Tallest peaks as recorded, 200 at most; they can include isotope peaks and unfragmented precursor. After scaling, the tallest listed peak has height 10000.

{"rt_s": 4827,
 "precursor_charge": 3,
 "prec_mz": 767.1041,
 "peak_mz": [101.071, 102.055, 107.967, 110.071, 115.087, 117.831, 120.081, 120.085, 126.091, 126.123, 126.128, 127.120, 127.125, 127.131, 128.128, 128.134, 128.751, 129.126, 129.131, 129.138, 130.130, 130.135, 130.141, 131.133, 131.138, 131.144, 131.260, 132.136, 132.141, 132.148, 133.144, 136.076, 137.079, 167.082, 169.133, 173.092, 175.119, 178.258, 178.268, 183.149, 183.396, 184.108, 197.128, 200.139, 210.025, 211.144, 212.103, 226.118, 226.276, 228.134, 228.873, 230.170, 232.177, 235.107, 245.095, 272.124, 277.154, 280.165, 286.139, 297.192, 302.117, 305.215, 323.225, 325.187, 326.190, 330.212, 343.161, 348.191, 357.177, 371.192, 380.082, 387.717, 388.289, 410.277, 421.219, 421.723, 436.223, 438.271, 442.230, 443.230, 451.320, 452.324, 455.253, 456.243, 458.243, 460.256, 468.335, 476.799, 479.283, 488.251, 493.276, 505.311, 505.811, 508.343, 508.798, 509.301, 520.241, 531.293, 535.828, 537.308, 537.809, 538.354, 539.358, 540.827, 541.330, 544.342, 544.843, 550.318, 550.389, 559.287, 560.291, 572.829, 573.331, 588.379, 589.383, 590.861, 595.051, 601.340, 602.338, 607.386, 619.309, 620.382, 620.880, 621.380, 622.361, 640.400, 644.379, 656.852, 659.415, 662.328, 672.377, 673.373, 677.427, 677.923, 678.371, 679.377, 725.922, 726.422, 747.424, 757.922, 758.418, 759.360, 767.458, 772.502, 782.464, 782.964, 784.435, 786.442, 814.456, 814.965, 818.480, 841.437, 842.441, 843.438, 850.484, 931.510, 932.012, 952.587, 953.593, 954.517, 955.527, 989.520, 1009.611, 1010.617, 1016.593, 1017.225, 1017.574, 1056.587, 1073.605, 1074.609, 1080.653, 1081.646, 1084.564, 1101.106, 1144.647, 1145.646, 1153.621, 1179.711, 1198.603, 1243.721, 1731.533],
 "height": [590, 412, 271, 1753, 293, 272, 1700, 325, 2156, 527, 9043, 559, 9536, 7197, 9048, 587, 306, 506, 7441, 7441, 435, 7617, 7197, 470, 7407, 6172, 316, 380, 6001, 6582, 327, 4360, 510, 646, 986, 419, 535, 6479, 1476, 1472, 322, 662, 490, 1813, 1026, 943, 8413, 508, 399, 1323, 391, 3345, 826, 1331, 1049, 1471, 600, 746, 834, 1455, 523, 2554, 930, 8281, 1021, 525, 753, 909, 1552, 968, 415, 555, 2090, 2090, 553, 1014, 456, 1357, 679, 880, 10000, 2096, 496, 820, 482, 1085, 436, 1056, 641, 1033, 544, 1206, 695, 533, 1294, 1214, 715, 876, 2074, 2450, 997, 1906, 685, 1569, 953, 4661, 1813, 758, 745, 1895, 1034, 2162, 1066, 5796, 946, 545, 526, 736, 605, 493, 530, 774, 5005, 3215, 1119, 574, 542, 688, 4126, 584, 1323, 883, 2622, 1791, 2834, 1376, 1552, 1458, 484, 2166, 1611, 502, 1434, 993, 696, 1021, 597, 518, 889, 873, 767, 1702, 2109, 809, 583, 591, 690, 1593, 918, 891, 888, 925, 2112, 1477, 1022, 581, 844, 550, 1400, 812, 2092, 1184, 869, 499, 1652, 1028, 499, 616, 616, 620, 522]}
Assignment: IPNIYAIGDVVAGPM(+15.99)LAHK(+304.21) 85%; IPNIYAIGDVVAGP(+15.99)MLAHK(+304.21) 5%
The doubt is over which residue is modified.
Modifications: oxidation on M15 and a TMTpro tag on K19
Theoretical neutral mass: 2298.2731 Da
Share of listed intensity explained: 65%
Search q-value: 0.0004
Neutral mass: 2298.290 Da
Peak assignments, taking the likeliest candidate: 110.071 immonium H, 126.123 reporter ion, 126.128 reporter ion, 127.120 reporter ion, 127.125 reporter ion, 127.131 reporter ion, 128.128 reporter ion, 128.134 reporter ion, 129.126 reporter ion, 129.131 reporter ion, 129.138 reporter ion, 130.130 reporter ion, 130.135 reporter ion, 130.141 reporter ion, 131.133 reporter ion, 131.138 reporter ion, 131.144 reporter ion, 132.136 reporter ion, 132.141 reporter ion, 132.148 reporter ion, 133.144 reporter ion, 136.076 immonium Y, 137.079 immonium Y isotope, 183.149 a2, 211.144 b2, 226.118 int AGP, 228.134 int VAG, 272.124 int GDV, 286.139 int IGD, 297.192 a3, 302.117 int GPM(+15.99), 305.215 intact tag, 325.187 b3, 326.190 b3 isotope, 330.212 y3++, 348.191 int IYA, 357.177 int AIGD, 371.192 int GDVV, 410.277 a4, 438.271 b4, 451.320 y1, 452.324 y1 isotope, 476.799 y6-CH4SO++, 488.251 int PNIY, 505.311 y7-CH4SO++, 505.811 y7-CH4SO++ isotope, 508.798 y6++, 509.301 y6++ isotope, 537.308 y7++, 537.809 y7++ isotope, 540.827 y8-CH4SO++, 541.330 y8-CH4SO++ isotope, 559.287 int PNIYA, 560.291 int PNIYA isotope, 572.829 y8++, 573.331 y8++ isotope, 588.379 y2, 589.383 y2 isotope, 601.340 b5, 622.361 y9++, 644.379 a6, 659.415 y3, 672.377 b6, 725.922 y12-CH4SO++, 726.422 y12-CH4SO++ isotope, 757.922 y12++, 758.418 y12++ isotope, 772.502 y4, 782.464 y13-CH4SO++, 782.964 y13-CH4SO++ isotope, 814.456 y13++, 931.510 y15++, 932.012 y15++ isotope, 952.587 y6-CH4SO, 953.593 y6-CH4SO isotope, 1009.611 y7-CH4SO, 1010.617 y7-CH4SO isotope, 1016.593 y6, 1056.587 b10, 1073.605 y7, 1074.609 y7 isotope, 1080.653 y8-CH4SO, 1144.647 y8, 1145.646 y8 isotope, 1179.711 y9-CH4SO, 1243.721 y9

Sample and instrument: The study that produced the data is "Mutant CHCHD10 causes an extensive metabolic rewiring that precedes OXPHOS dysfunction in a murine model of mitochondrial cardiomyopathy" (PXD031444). The analysed material came from Mus musculus. The protease here was trypsin. Note that the data were acquired on Orbitrap Fusion Lumos with HCD fragmentation.